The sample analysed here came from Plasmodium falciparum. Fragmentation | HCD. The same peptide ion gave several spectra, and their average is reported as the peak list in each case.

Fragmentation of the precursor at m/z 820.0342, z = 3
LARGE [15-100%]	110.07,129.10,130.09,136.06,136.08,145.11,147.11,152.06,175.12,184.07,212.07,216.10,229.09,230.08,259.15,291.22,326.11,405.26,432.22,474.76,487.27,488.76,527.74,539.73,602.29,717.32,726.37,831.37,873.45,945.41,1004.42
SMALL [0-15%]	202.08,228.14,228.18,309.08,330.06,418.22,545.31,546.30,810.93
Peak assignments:
ion	m/z
y1+ +R	175.12
y5+	546.30
b3+ +[+144.1021]-LND	487.27
b4+ +D	602.29
b5+ +D	717.32
b6+ +N	831.37
b7+ +N	945.41
Imm-H	110.07
cleaved tag	145.11
Proposed sequence: [+144.1021]-LNDDDNNHNNNNNM[+15.9949]LNSGIR
Probability: 0.90
Theoretical neutral mass: 2457.0809 Da; Share of listed intensity explained: 26%; Bond coverage: 7 of 19